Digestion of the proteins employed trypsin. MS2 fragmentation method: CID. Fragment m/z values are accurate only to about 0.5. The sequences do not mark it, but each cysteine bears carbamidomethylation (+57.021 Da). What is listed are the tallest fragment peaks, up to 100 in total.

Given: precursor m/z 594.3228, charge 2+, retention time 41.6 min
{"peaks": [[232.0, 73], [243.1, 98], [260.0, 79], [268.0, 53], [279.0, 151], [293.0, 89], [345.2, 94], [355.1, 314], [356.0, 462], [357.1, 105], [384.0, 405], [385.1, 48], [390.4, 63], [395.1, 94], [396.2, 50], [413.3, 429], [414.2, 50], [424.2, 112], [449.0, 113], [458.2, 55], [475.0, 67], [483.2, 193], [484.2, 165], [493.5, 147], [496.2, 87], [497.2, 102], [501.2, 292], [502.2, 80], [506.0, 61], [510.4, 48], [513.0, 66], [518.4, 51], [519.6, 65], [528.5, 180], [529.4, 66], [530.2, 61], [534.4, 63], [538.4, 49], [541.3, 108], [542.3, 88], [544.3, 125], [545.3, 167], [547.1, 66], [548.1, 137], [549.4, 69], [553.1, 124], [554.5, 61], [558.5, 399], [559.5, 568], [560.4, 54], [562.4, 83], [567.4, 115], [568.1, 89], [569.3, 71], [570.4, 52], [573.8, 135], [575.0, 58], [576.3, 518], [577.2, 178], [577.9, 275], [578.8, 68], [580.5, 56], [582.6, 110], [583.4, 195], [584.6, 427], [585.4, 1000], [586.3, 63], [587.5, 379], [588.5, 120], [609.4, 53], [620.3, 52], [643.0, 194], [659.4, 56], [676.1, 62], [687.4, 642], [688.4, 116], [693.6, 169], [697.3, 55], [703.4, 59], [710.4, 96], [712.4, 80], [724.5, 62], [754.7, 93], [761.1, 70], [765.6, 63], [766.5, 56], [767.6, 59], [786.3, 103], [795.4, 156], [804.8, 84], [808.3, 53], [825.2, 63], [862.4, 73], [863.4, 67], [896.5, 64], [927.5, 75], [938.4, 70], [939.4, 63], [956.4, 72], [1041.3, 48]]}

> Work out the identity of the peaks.
232.0,y2
345.2,y3
559.5,y5
687.4,y7
786.3,y8
501.2,b5
956.4,b10
384.0,b4-H2O
483.2,b5-H2O
712.4,b8-H2O
541.3,b6-NH3 or y5-H2O
585.4,precursor-H2O++
502.2,b5 isotope
560.4,y5 isotope
688.4,y7 isotope

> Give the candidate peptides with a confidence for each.
ADNTVGATLIGR
Est. probability: 99%

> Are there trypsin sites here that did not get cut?
Zero missed sites.

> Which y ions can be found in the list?
y2, y3, y5, y7 and y8.

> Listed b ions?
b5 and b10.